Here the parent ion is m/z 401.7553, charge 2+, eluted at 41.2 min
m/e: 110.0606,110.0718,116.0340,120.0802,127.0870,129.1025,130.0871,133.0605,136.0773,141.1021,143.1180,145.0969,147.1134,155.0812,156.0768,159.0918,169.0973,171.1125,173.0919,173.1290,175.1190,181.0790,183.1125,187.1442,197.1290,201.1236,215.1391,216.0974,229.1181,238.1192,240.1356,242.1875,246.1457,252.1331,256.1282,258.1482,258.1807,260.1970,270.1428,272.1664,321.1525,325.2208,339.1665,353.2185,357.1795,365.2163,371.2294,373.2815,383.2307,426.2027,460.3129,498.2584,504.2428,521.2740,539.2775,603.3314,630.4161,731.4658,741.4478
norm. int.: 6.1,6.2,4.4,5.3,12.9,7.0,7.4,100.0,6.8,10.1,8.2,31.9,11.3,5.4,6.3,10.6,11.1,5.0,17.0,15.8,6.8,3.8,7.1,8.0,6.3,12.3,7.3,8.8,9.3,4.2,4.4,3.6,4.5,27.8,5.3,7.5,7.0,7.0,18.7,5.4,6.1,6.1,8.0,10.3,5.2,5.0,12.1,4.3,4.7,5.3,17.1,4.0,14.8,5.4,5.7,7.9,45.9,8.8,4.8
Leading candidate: ATGISLIK
Probability correct: 99%
PTMs: none
Formula: C36H67N9O11
Theoretical neutral mass: 801.4960 Da
Error: +0.1 ppm
Bond coverage: 6 of 7
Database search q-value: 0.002
Protein match: Glycerol-3-phosphate dehydrogenase [NAD(+)], cytoplasmic (GPD1, P21695)
Organism: Homo sapiens
Explained peaks:
147.1134  y1
260.1970  y2
373.2815  y3
460.3129  y4
630.4161  y6
731.4658  y7
173.0919  b2
129.1025  y1-H2O
130.0871  y1-NH3
242.1875  y2-H2O
155.0812  b2-H2O
145.0969  a2
371.2294  int(GISL)

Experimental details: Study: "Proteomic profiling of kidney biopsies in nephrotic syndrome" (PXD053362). The specimen is from Homo sapiens. The sample: material: laser-microdissected kidney biopsy tissue (FFPE); clinical group: idiopathic nephrotic syndrome. enzyme=trypsin. Instrument: Orbitrap Exploris 480 (fragmentation by HCD).